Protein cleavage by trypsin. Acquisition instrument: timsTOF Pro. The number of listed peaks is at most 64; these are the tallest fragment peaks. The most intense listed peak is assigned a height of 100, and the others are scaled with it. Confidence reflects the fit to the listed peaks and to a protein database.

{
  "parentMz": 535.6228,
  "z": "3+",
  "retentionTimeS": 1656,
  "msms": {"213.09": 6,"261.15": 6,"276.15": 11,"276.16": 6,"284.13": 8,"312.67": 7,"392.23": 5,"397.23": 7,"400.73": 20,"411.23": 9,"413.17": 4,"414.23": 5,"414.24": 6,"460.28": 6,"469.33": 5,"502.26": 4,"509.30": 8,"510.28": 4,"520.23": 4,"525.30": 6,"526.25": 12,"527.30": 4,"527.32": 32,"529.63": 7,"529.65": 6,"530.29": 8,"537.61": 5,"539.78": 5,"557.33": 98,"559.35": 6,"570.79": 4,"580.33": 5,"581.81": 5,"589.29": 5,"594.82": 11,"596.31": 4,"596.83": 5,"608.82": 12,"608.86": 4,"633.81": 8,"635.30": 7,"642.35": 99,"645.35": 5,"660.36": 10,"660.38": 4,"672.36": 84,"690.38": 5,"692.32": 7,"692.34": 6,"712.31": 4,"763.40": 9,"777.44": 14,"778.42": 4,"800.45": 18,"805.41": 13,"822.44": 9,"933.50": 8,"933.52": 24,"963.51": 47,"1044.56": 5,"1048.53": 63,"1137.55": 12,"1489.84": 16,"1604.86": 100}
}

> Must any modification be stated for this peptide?
The answer is no.

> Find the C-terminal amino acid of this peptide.
Lysine [K].

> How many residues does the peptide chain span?
14 residues in total.

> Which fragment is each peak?
- 1604.86: prec
- 642.35: b6
- 557.33: y5
- 672.36: y6
- 1048.53: b9
- 963.51: y8
- 527.32: b5
- 400.73: y7^2
- 800.45: y7
- 1489.84: y13
- 805.41: b7
- 608.82: b11^2
- 276.15: y2
- 660.36: y11^2
- 411.23: internal PAIE
- 933.50: b8
- 509.30: b5-H2O
- 529.63: prec-H2O^3
- 312.67: b6-H2O^2
- 460.28: y4
- 414.23: b4
- 539.78: y9^2
- 596.31: y10^2

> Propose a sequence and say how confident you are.
DGLKIDYKDPAIEK
ID confidence: very high, 99%

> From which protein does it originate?
Parvulin-like PPIase (BruAb1_1919, Q57AV6), residues 293 to 306.

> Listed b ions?
b4, b5, b6, b7, b8, b9 and b11.

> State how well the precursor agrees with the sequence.
The error is +0.5 ppm relative to the theoretical m/z of 535.6225.